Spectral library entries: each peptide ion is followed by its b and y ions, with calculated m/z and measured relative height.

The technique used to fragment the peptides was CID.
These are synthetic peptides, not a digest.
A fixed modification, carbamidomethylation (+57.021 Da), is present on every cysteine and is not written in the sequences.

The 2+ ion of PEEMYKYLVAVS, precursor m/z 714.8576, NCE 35
227.103	2 "b2"
276.155	1 "y3"
356.145	6 "b3"
375.224	2 "y4"
487.186	7 "b4"
488.308	2 "y5"
527.749	1 "b8++"
537.289	1 "y9++"
577.284	4 "b9++"
601.810	2 "y10++"
612.802	70 "b10++"
650.249	33 "b5"
651.371	9 "y6"
662.336	100 "b11++"
666.331	2 "y11++"
778.344	8 "b6"
779.466	5 "y7"
941.407	4 "b7"
942.529	6 "y8"
1054.491	8 "b8"
1073.570	3 "y9"
1153.560	16 "b9"
1202.613	5 "y10"
1224.597	19 "b10"

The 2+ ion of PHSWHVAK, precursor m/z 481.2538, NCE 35
147.113	5 "y1"
218.150	11 "y2"
235.119	75 "b2"
254.619	2 "b4++"
317.218	5 "y3"
322.151	9 "b3"
323.148	4 "b5++"
364.198	9 "y6++"
372.682	30 "b6++"
408.201	16 "b7++"
432.727	82 "y7++"
454.277	12 "y4"
508.230	7 "b4"
640.357	14 "y5"
645.289	9 "b5"
727.389	100 "y6"
744.358	21 "b6"
815.395	16 "b7"
864.448	7 "y7"

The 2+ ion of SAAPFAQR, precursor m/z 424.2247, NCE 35
159.076	22 "b2"
175.119	2 "y1"
230.114	39 "b3"
303.178	2 "y2"
309.672	99 "y5++"
327.166	2 "b4"
345.190	82 "y6++"
374.215	4 "y3"
474.235	2 "b5"
521.283	4 "y4"
545.272	5 "b6"
618.336	100 "y5"
673.330	1 "b7"
689.373	24 "y6"

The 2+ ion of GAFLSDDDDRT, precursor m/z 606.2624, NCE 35
276.134	25 "b3"
389.218	17 "b4"
391.194	4 "y3"
476.250	13 "b5"
506.221	7 "y4"
542.233	32 "y9++"
546.733	41 "b10++"
577.752	3 "y10++"
591.277	4 "b6"
621.247	12 "y5"
706.304	2 "b7"
736.274	36 "y6"
821.331	3 "b8"
823.306	100 "y7"
936.358	27 "b9"
1083.459	2 "y9"
1092.459	4 "b10"

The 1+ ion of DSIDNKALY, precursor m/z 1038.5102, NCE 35
431.177	1 "b4"
494.297	4 "y4"
545.220	7 "b5"
608.340	11 "y5"
673.315	14 "b6"
723.367	5 "y6"
744.352	57 "b7"
836.451	3 "y7"
857.436	100 "b8"
923.483	20 "y8"